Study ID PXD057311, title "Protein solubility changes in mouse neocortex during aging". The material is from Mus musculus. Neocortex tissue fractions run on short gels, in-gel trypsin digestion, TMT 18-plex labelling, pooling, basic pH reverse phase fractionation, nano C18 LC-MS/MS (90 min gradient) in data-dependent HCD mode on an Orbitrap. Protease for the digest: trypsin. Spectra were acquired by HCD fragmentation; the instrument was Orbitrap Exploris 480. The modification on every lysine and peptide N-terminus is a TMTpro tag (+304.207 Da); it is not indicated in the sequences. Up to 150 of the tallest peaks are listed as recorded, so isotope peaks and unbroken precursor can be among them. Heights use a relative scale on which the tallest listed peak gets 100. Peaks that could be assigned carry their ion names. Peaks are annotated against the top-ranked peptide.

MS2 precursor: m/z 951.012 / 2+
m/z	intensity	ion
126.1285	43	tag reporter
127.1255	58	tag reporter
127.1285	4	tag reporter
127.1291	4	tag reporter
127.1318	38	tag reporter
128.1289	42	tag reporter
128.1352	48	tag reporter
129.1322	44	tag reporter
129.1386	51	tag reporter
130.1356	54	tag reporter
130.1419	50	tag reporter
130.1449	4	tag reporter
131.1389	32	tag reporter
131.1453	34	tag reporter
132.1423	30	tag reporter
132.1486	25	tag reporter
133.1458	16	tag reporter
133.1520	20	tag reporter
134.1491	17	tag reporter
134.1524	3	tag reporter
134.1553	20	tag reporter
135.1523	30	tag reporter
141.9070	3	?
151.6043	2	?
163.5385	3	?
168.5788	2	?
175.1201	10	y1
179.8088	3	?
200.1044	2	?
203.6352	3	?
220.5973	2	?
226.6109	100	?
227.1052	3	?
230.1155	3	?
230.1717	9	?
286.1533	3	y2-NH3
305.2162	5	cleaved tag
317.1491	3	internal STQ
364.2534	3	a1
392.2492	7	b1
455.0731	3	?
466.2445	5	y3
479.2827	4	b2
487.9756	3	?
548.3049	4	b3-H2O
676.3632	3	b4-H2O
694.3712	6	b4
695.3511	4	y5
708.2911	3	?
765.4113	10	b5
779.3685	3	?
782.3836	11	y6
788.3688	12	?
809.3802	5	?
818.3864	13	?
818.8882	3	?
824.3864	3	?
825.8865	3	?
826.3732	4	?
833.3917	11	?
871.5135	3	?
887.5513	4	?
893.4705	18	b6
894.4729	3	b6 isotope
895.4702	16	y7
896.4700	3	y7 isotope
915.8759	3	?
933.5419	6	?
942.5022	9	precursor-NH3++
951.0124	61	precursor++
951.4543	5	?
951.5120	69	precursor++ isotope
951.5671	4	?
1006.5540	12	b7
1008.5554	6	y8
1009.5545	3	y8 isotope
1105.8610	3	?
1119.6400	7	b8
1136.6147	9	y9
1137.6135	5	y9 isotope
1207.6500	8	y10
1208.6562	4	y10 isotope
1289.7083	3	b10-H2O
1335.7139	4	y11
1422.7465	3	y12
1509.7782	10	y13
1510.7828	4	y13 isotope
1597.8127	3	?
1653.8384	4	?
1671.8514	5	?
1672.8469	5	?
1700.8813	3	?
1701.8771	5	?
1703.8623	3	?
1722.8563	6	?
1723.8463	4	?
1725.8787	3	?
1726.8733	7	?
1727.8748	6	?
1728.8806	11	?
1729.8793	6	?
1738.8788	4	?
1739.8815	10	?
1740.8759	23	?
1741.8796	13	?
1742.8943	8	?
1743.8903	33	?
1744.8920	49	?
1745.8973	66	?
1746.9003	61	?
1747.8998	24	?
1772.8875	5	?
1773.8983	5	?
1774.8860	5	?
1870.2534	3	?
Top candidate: SSSQAQILSTQYQR
Confidence: very strong, 99%
PTMs: only the fixed ones; Formula: C74[13C]7H134N22[15N]2O28; Backbone bonds with an ion: 11 of 13; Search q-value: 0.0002; From protein: Golgb1 protein (Golgb1, B2RWW2); Residues: 2973-2986; Residues whose order the peaks leave open: T10-Q11, Y12-Q13